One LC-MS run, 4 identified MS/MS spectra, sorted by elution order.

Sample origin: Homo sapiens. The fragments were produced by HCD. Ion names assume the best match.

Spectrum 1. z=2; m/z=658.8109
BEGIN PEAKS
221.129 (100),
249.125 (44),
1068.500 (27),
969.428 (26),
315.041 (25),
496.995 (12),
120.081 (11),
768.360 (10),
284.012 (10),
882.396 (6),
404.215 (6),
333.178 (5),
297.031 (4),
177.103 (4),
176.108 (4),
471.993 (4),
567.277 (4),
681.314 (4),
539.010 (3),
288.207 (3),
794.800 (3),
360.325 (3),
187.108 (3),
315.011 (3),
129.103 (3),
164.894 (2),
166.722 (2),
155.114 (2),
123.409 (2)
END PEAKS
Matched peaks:
  120.081 imm. F
  129.103 y1-H2O
  187.108 int(VS)
  221.129 a2
  249.125 b2
  333.178 y3
  404.215 y4
  567.277 y5
  681.314 y6
  768.360 y7
  882.396 y8
  969.428 y9
  1068.500 y10
Call: TFVSNSNYAADK, secure, 99%
Molecular formula: C57H85N15O21
From protein: Beta-glucuronidase (GUSB, P08236)

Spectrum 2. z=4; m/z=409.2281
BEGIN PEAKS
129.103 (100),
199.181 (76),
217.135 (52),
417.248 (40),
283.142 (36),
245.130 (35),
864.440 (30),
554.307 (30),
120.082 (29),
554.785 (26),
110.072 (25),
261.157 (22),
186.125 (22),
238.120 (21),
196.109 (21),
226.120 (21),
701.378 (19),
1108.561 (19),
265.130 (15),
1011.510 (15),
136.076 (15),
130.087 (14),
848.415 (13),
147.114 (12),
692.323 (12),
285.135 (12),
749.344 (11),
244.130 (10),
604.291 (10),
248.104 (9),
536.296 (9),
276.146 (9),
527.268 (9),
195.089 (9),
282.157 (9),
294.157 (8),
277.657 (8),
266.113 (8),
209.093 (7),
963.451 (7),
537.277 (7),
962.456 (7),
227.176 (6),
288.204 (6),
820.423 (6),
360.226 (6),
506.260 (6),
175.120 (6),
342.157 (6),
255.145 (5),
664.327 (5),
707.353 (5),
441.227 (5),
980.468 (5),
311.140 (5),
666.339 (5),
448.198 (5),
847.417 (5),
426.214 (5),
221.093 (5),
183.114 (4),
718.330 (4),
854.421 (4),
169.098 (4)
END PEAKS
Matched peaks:
  110.072 imm. H
  120.082 imm. F
  129.103 y1-H2O
  130.087 y1-NH3
  136.076 imm. Y
  147.114 y1
  186.125 int(GK)
  195.089 int(HG)
  199.181 a2
  217.135 int(PF-CO)
  227.176 b2
  244.130 y2-NH3
  245.130 int(PF)
  261.157 y2
  277.657 y5++
  285.135 int(FH)
  294.157 int(HGV)
  311.140 int(FY)
  342.157 int(FHG)
  360.226 y3
  417.248 y4
  441.227 int(FHGV)
  448.198 int(YFH)
  506.260 y8++
  537.277 y5-NH3
  554.307 y5
  554.785 y9++
  692.323 int(PFYFH)
  701.378 y6
  749.344 int(PFYFHG)
  847.417 y7-NH3
  864.440 y7
  1011.510 y8
  1108.561 y9
Call: LINGKPFYFHGVNK, secure, 99%
Molecular formula: C79H116N20O18
From protein: Beta-glucuronidase (GUSB, P08236)

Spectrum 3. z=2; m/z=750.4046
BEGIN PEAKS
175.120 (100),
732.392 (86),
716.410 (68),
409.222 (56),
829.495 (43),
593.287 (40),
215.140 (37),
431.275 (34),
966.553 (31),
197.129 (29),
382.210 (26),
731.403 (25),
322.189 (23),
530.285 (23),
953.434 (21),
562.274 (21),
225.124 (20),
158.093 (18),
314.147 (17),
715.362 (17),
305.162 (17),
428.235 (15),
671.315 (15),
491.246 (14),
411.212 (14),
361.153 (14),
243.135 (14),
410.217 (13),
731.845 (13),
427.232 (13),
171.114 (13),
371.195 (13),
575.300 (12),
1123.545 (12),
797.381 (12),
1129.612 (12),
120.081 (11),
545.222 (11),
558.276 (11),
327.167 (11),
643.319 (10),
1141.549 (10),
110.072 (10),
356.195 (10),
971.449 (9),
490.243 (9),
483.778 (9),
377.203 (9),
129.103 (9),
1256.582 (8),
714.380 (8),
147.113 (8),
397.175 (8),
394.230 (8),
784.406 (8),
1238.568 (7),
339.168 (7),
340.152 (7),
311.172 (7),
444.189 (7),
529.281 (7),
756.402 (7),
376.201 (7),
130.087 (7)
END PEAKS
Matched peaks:
  110.072 imm. H
  158.093 y1-NH3
  175.120 y1
  215.140 a2
  225.124 b2-H2O
  243.135 b2
  371.195 b3
  431.275 y3
  483.778 y8++
  529.281 y4-NH3
  643.319 a5
  671.315 b5
  716.410 y6
  784.406 b6
  829.495 y7
  966.553 y8
  1129.612 y9
Call: LEQYHLGLDQKR, secure, 99%
Molecular formula: C66H106N20O20
From protein: Beta-glucuronidase (GUSB, P08236)

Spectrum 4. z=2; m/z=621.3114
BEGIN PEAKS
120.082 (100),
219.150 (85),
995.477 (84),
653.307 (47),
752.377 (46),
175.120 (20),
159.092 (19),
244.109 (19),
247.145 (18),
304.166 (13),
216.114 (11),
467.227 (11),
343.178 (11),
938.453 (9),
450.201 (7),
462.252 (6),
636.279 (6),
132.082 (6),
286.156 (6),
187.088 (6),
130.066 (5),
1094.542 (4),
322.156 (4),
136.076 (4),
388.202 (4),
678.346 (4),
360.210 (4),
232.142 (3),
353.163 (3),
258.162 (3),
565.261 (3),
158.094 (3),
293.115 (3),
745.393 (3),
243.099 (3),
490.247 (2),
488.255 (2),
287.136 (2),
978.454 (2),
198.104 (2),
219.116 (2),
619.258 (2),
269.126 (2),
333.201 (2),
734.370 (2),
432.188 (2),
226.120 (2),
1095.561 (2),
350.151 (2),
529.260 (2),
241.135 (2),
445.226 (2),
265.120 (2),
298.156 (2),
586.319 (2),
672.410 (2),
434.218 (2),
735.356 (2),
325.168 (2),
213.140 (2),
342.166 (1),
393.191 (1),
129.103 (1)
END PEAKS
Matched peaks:
  120.082 imm. F
  136.076 imm. Y
  158.094 y1-NH3
  159.092 imm. W
  175.120 y1
  216.114 int(GW-CO)
  219.150 a2
  244.109 int(GW)
  247.145 b2
  265.120 int(YE-CO)
  286.156 b3-H2O
  287.136 y2-NH3
  293.115 int(YE)
  304.166 b3
  322.156 int(WY-CO)
  343.178 int(VGW)
  350.151 int(WY)
  450.201 y3-NH3
  462.252 a4
  467.227 y3
  490.247 b4
  529.260 int(GWVW)
  636.279 y4-NH3
  653.307 y4
  734.370 y5-H2O
  735.356 y5-NH3
  752.377 y5
  938.453 b7
  978.454 y7-NH3
  995.477 y7
  1094.542 y8
Call: FVGWVWYER, secure, 99%
Molecular formula: C63H80N14O13
From protein: Beta-glucuronidase (GUSB, P08236)